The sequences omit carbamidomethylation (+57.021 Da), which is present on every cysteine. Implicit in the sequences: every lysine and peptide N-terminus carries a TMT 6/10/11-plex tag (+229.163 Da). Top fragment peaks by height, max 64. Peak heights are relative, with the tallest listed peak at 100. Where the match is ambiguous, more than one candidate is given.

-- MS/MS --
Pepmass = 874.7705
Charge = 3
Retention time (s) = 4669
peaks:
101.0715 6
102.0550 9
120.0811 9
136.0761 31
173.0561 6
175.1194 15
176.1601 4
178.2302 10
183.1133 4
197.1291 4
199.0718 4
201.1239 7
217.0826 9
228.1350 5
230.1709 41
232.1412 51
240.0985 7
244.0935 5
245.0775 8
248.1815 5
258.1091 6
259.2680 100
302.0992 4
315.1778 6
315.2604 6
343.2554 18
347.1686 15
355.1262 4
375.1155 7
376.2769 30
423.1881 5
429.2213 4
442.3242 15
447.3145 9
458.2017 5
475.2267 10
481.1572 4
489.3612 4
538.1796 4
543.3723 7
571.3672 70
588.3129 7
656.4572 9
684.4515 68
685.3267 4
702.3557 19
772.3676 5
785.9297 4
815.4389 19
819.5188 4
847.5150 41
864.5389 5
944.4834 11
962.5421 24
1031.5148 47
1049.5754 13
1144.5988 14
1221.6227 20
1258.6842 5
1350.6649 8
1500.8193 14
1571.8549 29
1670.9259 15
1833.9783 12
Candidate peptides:
1) LVEIYN[+0.9840]SGDEQISELNIQDGR | 99%
Molecular formula: C109[13C]4H181N28[15N]O42 | Calculated monoisotopic mass: 2621.3023 Da | Matched intensity: 70% | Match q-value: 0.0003 | Taxon: Bacillus subtilis | Precursor neutral mass: 2621.290 Da
Fragment assignments: b3 = 571.3672 | b4 = 684.4515 | y2 = 232.1412 | y9 = 1031.5148 | tag ion = 230.1709 | b5 = 847.5150 | Imm-Y = 136.0761 | b6 = 962.5421 | b9 = 1221.6227 | y6 = 702.3557 | y7 = 815.4389 | b1 = 343.2554 | y3 = 347.1686 | b2 = 442.3242 | y1 = 175.1194 | y10 = 1144.5988 | b7 = 1049.5754 | y8 = 944.4834 | y4 = 475.2267 | int. SE = 217.0826 | Imm-E = 102.0550 | a4 = 656.4572 | b10 = 1350.6649 | int. DE = 245.0775 | int. EQ-H2O = 240.0985 | a3 = 543.3723 | y5 = 588.3129 | int. N[+0.9840]SGD = 375.1155 | int. IS = 201.1239 | a1 = 315.2604 | Imm-Q = 101.0715 | int. GD = 173.0561 | int. EQ = 258.1091 | int. QD = 244.0935 | int. LN = 228.1350 | y4-NH3 = 458.2017 | y6-NH3 = 685.3267 | a5 = 819.5188 | int. GDE = 302.0992 | int. IS-H2O = 183.1133 | int. SE-H2O = 199.0718

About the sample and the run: The specimen is from Bacillus subtilis PY79. Conditions of this sample: strain: PY79; material: mature spores; extract: high pH reversed-phase peptide fraction; fraction: 1. The protease used was trypsin. Analysis was carried out on Orbitrap Fusion.